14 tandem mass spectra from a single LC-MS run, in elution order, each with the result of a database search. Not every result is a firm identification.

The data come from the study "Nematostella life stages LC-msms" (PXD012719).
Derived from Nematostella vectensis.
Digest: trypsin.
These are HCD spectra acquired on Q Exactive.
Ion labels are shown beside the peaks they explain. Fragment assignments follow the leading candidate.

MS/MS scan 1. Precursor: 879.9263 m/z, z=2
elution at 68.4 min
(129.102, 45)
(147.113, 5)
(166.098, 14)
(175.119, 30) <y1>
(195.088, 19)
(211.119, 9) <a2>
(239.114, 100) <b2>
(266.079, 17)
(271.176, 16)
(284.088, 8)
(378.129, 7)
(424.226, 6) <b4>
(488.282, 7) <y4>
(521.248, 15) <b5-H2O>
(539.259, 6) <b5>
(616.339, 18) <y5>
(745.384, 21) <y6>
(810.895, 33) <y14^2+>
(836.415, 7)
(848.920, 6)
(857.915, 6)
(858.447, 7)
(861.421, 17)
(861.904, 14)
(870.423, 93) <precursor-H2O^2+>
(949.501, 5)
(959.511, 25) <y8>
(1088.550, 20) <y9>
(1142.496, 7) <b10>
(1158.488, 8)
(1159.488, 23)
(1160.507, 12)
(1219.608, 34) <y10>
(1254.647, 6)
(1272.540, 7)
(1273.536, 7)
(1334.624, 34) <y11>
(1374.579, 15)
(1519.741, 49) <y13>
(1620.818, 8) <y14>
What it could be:
#1 HTGKDMETIEQALER picked at isotope +1, probability 0.99
PTMs: none
Share of listed intensity explained: 66%
Backbone bonds with an ion: 10 of 14
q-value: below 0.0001
Source protein: ATP-dependent Clp protease proteolytic subunit (NEMVEDRAFT_v1g192713, A7SRG8)
Residues: 181-195
Residues whose order the peaks leave open: G3-K4, T8-I9, A12-E14

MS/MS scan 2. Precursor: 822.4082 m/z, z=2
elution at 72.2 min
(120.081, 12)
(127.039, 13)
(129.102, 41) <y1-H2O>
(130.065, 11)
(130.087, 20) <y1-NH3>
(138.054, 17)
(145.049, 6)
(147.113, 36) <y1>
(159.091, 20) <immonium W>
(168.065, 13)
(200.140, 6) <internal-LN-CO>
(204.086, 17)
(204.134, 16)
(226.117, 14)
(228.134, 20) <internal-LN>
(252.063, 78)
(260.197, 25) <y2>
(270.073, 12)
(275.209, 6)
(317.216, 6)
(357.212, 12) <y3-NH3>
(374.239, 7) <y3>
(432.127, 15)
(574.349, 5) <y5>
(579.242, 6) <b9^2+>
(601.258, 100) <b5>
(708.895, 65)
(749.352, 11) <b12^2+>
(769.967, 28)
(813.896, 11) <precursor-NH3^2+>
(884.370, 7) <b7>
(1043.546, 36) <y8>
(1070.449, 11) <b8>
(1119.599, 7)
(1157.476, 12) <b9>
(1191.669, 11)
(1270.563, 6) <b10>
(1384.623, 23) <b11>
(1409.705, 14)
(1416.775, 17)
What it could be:
#1 AEREDPE[Carbamidomethyl]WSLNIK, probability 0.75

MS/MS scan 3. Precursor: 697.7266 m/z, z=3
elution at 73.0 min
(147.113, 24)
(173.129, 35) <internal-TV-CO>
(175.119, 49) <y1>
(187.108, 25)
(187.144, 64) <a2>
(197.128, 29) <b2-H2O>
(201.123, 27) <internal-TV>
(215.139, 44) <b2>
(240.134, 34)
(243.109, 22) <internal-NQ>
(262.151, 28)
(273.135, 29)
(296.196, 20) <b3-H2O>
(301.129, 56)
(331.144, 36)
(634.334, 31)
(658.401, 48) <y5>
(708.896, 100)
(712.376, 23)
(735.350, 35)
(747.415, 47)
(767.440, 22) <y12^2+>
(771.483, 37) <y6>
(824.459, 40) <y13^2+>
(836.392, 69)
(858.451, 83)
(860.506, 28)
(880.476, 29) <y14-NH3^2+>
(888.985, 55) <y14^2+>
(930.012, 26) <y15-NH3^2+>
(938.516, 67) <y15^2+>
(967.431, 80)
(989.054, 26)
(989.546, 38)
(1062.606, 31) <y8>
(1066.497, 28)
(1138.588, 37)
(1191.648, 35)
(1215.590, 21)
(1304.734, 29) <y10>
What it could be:
#1 LTVENTKLEYQINQLKR picked at isotope +1, probability 0.99
PTMs: none
Share of listed intensity explained: 42%
Backbone bonds with an ion: 9 of 16
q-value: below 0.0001
Source protein: arginine--tRNA ligase (NEMVEDRAFT_v1g207386, A7S643)
Residues: 55-71
Residues whose order the peaks leave open: L1-T2, T6-K7, L8-E9, Y10-Q11, N13-K16

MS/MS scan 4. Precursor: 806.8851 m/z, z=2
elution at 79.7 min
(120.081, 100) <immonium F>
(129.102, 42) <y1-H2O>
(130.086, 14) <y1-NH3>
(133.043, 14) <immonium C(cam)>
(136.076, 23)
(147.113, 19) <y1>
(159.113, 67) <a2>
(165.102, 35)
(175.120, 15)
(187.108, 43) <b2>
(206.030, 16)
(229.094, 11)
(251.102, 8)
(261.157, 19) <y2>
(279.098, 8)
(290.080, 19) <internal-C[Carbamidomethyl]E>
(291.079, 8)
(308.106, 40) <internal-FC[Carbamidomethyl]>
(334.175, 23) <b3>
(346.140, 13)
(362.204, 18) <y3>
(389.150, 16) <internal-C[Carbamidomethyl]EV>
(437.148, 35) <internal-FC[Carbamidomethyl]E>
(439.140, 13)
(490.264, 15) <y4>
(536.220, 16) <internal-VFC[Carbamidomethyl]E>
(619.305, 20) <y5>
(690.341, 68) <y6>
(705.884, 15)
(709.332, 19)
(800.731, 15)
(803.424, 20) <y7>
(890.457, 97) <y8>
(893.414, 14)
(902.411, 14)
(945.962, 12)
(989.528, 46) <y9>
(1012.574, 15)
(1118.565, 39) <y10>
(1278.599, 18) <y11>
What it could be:
#1 SVFC[Carbamidomethyl]EVSIAEQTNK picked at isotope +1, probability 0.99
PTMs: carbamidomethylation on C4
Share of listed intensity explained: 76%
Backbone bonds with an ion: 12 of 13
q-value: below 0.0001
Source protein: Uncharacterized protein (NEMVEDRAFT_v1g239955, A7RQE8)
Residues: 458-471
Residues whose order the peaks leave open: S1-V2

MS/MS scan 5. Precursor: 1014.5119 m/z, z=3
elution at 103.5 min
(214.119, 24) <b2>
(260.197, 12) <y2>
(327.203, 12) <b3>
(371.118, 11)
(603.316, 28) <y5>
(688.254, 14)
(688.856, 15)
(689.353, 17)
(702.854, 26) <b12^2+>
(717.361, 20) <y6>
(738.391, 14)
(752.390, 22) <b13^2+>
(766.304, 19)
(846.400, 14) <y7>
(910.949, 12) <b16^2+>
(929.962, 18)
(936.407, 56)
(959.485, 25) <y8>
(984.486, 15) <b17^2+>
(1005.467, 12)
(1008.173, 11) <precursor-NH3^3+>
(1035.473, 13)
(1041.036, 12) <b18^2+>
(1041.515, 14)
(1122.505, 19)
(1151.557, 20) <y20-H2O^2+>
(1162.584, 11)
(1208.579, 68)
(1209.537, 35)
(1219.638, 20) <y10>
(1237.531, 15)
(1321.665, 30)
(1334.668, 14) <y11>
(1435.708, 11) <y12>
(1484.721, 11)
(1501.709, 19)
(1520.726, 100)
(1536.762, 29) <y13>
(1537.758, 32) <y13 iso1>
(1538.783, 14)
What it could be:
#1 NVLQHKDFLDGHVTTDFILENPDMLK picked at isotope +2, probability 0.99
PTMs: none
Share of listed intensity explained: 41%
Backbone bonds with an ion: 13 of 25
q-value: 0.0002
Source protein: Pyruvate carboxylase (NEMVEDRAFT_v1g178585, A7RIZ1)
Residues: 477-502
Residues whose order the peaks leave open: N1-V2, Q4-H12, P22-M24, L25-K26

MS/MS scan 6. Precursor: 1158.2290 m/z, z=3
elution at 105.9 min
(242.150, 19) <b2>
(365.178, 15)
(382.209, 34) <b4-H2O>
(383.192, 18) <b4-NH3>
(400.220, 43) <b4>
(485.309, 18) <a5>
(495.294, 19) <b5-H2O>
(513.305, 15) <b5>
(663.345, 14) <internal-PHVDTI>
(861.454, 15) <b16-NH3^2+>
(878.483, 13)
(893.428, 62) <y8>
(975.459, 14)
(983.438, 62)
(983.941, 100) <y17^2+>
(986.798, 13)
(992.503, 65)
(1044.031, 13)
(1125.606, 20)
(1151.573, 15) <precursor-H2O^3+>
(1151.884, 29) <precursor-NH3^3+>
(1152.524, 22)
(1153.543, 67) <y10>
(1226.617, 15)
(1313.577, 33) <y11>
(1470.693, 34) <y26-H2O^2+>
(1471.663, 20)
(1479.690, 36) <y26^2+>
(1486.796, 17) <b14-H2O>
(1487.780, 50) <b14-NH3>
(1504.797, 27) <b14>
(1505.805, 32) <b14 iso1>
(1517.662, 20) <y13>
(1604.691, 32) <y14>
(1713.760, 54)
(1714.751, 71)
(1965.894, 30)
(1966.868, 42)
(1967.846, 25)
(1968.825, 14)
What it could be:
#1 QLSAIPHVDTITIDPHKSGFC[Carbamidomethyl]PYPGGAIC[Carbamidomethyl]YR picked at isotope +2, probability 0.90
PTMs: carbamidomethylation on C21 and carbamidomethylation on C29
Share of listed intensity explained: 59%
Backbone bonds with an ion: 9 of 30
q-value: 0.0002
Residues whose order the peaks leave open: Q1-L2, S3-A4, P6-D14, P15-K17, G19-F20, P22-Y23, P24-R31

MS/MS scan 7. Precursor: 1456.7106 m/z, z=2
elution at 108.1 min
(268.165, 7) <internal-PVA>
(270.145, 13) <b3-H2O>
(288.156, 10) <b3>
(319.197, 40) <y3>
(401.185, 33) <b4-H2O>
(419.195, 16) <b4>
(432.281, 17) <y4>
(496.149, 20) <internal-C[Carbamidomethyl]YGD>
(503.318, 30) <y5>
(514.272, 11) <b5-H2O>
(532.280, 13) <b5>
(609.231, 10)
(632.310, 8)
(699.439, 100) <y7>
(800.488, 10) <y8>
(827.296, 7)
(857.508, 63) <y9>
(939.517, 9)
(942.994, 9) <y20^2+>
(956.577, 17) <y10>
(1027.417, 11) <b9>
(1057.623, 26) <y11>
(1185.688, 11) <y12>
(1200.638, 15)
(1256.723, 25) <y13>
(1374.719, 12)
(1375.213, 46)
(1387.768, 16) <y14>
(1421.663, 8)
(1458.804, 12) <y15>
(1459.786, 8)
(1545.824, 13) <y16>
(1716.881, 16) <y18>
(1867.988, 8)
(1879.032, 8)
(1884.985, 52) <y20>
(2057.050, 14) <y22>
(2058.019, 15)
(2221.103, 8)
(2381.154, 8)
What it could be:
#1 SISMIC[Carbamidomethyl]YGDPAGNSAMAQTVGTPVAITAK picked at isotope +1, probability 0.99
PTMs: carbamidomethylation on C6
Share of listed intensity explained: 78%
Backbone bonds with an ion: 19 of 28
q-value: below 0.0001
Source protein: Uncharacterized protein (NEMVEDRAFT_v1g235305, A7SDG1)
Residues: 790-818
Residues whose order the peaks leave open: S1-S3, C6-Y7, G8-D9, P10-A11, G12-N13, P23-V24, T27-K29

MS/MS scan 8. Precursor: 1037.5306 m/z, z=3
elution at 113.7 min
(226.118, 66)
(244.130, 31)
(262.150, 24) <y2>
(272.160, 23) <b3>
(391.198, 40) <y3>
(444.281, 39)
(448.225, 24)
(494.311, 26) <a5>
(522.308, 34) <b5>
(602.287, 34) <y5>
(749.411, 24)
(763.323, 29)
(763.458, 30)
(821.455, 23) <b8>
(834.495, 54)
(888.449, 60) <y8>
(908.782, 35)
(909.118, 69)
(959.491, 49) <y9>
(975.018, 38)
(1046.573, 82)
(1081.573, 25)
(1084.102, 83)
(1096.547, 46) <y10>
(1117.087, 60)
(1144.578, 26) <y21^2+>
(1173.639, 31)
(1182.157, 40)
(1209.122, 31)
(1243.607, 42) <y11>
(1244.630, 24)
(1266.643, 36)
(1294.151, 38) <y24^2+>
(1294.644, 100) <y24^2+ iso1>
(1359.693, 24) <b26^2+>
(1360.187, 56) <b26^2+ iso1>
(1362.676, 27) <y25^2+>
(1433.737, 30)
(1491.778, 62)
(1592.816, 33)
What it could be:
#1 GLTIHGLEGVMSLEDTLVFHAGTKPNESR picked at isotope +2, probability 0.90
PTMs: none
Share of listed intensity explained: 41%
Backbone bonds with an ion: 11 of 28
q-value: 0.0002
Source protein: Trifunctional purine biosynthetic protein adenosine-3 (NEMVEDRAFT_v1g114087, A7SD96)
Residues: 353-381
Residues whose order the peaks leave open: G1-T3, G6-E8, G9-V18, G22-K24, P25-N26, S28-R29

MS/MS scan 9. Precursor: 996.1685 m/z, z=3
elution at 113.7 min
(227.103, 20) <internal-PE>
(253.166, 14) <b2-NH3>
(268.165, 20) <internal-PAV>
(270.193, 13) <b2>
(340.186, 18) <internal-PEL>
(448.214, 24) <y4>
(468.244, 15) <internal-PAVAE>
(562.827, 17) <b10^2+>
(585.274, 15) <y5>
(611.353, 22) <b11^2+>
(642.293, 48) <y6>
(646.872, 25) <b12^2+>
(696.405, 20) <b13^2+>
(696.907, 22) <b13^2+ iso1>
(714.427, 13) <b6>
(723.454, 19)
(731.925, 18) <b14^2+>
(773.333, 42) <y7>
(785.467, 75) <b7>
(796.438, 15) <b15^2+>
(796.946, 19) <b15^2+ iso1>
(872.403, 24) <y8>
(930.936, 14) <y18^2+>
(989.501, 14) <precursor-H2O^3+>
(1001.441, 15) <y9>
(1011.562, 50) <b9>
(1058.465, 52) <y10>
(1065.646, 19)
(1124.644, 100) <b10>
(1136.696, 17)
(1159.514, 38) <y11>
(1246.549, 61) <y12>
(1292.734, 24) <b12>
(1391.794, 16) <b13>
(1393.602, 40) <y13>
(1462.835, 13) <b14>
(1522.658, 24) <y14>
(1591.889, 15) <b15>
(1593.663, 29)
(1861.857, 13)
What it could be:
#1 LRPSFLAPELPAVAEFSTGEVMGHSADR picked at isotope +2, probability 0.99
PTMs: none
Share of listed intensity explained: 91%
Backbone bonds with an ion: 19 of 27
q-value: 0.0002
Source protein: Trifunctional enzyme subunit beta, mitochondrial (NEMVEDRAFT_v1g120584, A7SJI9)
Residues: 164-191
Residues whose order the peaks leave open: L1-R2, P3-L6, P8-E9, S25-R28

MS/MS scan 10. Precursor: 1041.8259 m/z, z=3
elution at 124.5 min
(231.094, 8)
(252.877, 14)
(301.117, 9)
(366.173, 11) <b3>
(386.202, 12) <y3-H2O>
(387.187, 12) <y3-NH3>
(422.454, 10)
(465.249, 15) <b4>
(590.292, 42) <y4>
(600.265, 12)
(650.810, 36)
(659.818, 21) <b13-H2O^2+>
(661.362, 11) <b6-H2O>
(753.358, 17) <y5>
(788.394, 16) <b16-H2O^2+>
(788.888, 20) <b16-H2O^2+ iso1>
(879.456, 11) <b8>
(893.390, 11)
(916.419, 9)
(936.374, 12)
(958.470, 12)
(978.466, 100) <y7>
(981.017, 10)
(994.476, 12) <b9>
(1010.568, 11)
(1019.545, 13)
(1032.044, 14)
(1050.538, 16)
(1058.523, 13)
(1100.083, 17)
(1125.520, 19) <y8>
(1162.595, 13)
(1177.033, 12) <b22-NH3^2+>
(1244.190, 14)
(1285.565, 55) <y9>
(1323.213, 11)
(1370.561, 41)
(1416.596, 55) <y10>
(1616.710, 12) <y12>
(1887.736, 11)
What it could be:
#1 EHVVITEADGPSTVASLMC[Carbamidomethyl]FPQYWQEK picked at isotope +1, probability 0.90
PTMs: carbamidomethylation on C19
Share of listed intensity explained: 59%
Backbone bonds with an ion: 11 of 26
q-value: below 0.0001
Source protein: Pyridoxal-dependent decarboxylase domain-containing protein 1 (NEMVEDRAFT_v1g222446, A7T539)
Residues: 143-169
Residues whose order the peaks leave open: E1-V3, I5-A8, G10-A15, S16-L17, P21-Q22, W24-K27

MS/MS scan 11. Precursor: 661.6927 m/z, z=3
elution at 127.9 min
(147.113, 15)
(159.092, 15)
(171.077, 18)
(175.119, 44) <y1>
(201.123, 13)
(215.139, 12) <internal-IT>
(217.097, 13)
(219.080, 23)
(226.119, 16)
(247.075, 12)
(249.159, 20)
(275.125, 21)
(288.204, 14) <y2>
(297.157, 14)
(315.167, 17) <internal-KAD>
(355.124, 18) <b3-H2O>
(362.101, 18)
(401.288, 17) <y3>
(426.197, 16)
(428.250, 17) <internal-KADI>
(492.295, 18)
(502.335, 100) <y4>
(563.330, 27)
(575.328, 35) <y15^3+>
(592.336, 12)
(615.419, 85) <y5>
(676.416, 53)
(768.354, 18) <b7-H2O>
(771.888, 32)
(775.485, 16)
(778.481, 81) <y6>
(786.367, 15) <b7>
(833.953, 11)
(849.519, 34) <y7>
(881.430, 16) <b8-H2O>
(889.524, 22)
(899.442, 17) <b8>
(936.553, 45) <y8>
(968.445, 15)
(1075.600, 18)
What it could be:
#1 EENVKADIFSAYITLLR picked at isotope +1, probability 0.99
PTMs: none
Share of listed intensity explained: 57%
Backbone bonds with an ion: 11 of 16
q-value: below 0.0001
Source protein: Cullin-associated NEDD8-dissociated protein 1 (NEMVEDRAFT_v1g128552, A7SR99)
Residues: 389-405
Residues whose order the peaks leave open: N3-D7

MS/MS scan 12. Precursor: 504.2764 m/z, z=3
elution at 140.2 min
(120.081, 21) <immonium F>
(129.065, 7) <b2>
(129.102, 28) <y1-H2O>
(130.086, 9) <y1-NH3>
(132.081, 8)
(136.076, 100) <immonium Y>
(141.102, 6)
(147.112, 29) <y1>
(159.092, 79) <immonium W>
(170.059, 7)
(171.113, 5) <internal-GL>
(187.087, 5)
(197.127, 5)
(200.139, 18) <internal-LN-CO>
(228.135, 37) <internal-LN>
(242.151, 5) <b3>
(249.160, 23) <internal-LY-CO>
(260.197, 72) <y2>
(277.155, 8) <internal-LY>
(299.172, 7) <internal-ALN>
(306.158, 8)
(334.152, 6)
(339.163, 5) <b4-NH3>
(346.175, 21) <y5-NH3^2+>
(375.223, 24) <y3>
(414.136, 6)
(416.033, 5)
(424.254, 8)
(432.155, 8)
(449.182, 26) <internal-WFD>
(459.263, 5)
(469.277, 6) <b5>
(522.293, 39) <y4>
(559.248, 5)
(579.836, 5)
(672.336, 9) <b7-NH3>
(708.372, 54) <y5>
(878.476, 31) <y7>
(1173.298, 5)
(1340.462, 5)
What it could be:
#1 GALNLYGLWFDIK picked at isotope +1, probability 0.99
PTMs: none
Share of listed intensity explained: 87%
Backbone bonds with an ion: 9 of 12
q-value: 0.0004
Source protein: Carbonic anhydrase (NEMVEDRAFT_v1g186479, A7S717)
Residues: 202-214
Residues whose order the peaks leave open: G1-A2, N4-L5, G7-L8

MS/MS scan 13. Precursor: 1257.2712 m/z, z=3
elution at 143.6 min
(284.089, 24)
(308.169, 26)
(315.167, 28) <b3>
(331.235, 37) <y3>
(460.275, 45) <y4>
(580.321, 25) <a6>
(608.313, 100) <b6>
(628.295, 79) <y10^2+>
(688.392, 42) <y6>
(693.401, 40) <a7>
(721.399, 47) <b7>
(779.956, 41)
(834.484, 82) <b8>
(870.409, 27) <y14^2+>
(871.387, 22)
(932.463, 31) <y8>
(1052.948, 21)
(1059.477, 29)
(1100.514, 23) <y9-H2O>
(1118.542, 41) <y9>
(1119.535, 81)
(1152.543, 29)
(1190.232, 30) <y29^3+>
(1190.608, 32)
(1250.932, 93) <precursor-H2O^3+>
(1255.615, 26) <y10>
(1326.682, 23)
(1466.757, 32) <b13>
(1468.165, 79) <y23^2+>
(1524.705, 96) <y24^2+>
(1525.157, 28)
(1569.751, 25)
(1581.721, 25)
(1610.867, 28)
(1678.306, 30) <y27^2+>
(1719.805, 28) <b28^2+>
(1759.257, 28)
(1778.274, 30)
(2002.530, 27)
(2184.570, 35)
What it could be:
#1 ISNVGHLLNLEEFWFN[Deamidated]DNQLEHWEDLDELAK picked at isotope +1, probability 0.65
#2 ISNVGHLLNLEEFWFNDN[Deamidated]QLEHWEDLDELAK picked at isotope +1, probability 0.15

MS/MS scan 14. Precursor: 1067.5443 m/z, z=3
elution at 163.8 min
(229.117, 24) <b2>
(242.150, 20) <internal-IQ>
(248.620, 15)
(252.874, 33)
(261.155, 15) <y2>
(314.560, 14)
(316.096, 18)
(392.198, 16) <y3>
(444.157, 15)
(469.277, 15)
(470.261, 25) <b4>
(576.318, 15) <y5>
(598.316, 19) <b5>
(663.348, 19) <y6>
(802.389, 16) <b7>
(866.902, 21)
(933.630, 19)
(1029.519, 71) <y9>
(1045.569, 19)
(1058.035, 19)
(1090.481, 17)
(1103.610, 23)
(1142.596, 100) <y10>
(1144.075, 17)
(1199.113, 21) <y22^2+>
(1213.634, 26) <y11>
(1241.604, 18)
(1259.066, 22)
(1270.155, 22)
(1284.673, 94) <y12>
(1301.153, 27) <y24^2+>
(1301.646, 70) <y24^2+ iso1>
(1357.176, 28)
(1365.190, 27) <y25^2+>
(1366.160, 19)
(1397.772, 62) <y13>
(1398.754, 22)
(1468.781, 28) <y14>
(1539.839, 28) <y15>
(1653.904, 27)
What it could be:
#1 LDIQQGM[Oxidation]LGDC[Carbamidomethyl]WLLAAIAALTQHSALMNK picked at isotope +2, probability 0.99
PTMs: oxidation on M7 and carbamidomethylation on C11
Share of listed intensity explained: 64%
Backbone bonds with an ion: 15 of 28
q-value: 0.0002
Source protein: Uncharacterized protein (NEMVEDRAFT_v1g243450, A7S7W7)
Residues: 64-92
Residues whose order the peaks leave open: L1-D2, I3-Q4, G6-M7, L8-L14, T21-H23, A25-L26, N28-K29